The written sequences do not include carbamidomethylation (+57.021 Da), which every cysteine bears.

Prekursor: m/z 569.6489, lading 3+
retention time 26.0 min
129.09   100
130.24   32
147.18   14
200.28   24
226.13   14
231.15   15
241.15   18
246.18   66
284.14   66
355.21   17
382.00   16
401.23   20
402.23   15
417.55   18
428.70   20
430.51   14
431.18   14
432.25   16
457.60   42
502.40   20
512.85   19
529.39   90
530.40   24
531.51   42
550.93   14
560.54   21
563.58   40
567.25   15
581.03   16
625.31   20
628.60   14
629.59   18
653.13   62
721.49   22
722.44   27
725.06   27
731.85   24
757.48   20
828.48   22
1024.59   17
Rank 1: EEAKPKPVAEVPADVK, confident, 99%
Mods: none
Theoretical neutral mass: 1705.9251 Da
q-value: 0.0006
Stretches of unproven order: A3-K4, P5-K6, P7-V8, A13-D14
Explained peaks:
147.18,y1
246.18,y2
432.25,y4
529.39,y5
628.60,y6
757.48,y7
828.48,y8
1024.59,y10
512.85,y10++
625.31,y12++
417.55,y12+++
725.06,y14++
731.85,b14++
129.09,y1-H2O
241.15,b2-H2O
531.51,b10-H2O++
581.03,b11-H2O++
629.59,b12-H2O++
722.44,b14-H2O++
231.15,a2
563.58,precursor-H2O+++
530.40,y5 iso1

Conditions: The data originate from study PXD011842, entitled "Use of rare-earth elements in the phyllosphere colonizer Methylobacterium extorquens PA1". The sample was taken from Methylorubrum extorquens PA1. Sample conditions: strain: PA1; material: bacterial cells; setting: in planta (Arabidopsis thaliana phyllosphere). Digestion: trypsin. Recorded with HCD fragmentation (instrument: Orbitrap Fusion). The fragment scans are low resolution (about ±0.5 m/z).